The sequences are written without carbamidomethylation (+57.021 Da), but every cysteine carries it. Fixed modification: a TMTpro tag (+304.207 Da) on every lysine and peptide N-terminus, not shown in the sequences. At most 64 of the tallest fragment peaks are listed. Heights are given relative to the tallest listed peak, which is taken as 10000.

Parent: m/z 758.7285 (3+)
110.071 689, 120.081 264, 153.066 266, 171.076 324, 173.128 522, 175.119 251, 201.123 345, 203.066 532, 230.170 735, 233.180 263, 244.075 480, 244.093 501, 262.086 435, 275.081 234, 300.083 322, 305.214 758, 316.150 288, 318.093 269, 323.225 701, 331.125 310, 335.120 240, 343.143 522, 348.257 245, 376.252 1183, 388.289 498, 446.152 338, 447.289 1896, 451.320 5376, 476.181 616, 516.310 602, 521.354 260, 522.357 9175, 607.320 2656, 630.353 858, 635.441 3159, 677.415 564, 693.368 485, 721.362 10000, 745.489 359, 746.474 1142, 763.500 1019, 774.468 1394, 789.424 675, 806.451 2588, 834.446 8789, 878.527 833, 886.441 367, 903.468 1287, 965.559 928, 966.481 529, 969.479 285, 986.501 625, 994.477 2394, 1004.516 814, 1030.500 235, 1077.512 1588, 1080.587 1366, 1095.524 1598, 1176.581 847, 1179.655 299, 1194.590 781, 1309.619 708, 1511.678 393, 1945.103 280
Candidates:
1. AACNICTVDSDQLAK, 99%
Molecular formula: C82[13C]14H162N22[15N]4O32S2
Mass error: -0.2 ppm
Matched intensity: 84%
Precursor neutral mass: 2273.164 Da
Labelled peaks: 173.128 [int TV-CO], 201.123 [int TV], 203.066 [int DS], 244.075 [int CT-H2O], 244.093 [int DQ], 262.086 [int CT], 275.081 [int CN], 300.083 [int DSD-H2O], 305.214 [intact tag], 316.150 [int TVD], 318.093 [int DSD], 331.125 [int SDQ], 348.257 [a1], 376.252 [b1], 446.152 [int DSDQ], 447.289 [b2], 451.320 [y1], 476.181 [int CTVD], 522.357 [y2], 607.320 [b3], 635.441 [y3], 693.368 [a4], 721.362 [b4], 745.489 [y4-H2O], 746.474 [y4-NH3], 763.500 [y4], 806.451 [a5], 834.446 [b5], 878.527 [y5], 965.559 [y6], 966.481 [a6], 994.477 [b6], 1077.512 [b7-H2O], 1080.587 [y7], 1095.524 [b7], 1176.581 [b8-H2O], 1179.655 [y8], 1194.590 [b8], 1309.619 [b9], 1511.678 [b11]

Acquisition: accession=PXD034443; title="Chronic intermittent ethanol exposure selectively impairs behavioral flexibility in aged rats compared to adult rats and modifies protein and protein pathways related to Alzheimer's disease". Species sampled: Rattus norvegicus. Conditions of this sample: material: hippocampus; time: young adult (8 weeks old at start); tmt mix: ethanol gavage and water gavage rats; fraction: 21. Enzyme used for proteolysis: trypsin. Run on Q Exactive HF.